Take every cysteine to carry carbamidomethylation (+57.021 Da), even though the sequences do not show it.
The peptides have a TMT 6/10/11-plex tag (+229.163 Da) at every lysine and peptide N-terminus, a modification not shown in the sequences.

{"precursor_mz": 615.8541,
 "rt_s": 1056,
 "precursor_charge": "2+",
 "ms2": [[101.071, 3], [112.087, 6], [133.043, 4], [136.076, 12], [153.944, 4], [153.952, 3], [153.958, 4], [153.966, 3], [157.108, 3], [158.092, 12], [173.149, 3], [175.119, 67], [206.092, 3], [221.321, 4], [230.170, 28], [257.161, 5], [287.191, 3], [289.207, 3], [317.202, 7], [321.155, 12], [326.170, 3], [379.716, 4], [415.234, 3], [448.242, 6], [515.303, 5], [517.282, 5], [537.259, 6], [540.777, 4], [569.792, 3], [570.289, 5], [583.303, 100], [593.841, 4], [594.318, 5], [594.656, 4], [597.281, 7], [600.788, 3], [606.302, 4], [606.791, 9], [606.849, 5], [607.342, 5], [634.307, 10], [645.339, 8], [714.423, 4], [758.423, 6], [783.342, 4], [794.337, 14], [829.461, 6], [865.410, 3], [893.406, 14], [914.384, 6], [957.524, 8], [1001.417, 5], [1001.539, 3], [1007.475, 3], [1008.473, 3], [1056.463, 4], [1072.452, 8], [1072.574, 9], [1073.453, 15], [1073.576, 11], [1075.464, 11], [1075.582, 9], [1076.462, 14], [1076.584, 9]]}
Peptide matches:
* GTEQLAQVR	very high, 99%
Modified residues: only the fixed ones
Share of listed intensity explained: 31%
Bond coverage: 7 of 8
From protein: Transcription-repair-coupling factor (mfd, A0ABX6NC67)
Stretches of unproven order: T2-E3
Peak annotations:
- 101.07: imm(Q)
- 112.09: imm(R-NH3)
- 157.11: y1-H2O
- 158.09: y1-NH3
- 175.12: y1
- 230.17: intact tag
- 257.16: y2-NH3
- 287.19: b1
- 517.28: b3
- 606.85: precursor-H2O++
- 607.34: precursor-NH3++
- 645.34: b4
- 714.42: y6
- 758.42: b5
- 829.46: b6
- 957.52: b7
Likely co-fragmented peptide: SMGECVYR, 2+, precursor 615.79. Ions: b2 448.24, y4 597.28, b4 634.31, y6 783.34, b5 794.34, b6 893.41, y7 914.38, b7 1056.46

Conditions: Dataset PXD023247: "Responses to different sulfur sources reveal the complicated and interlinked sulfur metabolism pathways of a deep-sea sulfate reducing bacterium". The material is from Oceanidesulfovibrio marinus. The enzyme used for digestion was trypsin. The mass spectrometer used was Q Exactive Plus, with HCD as the fragmentation method.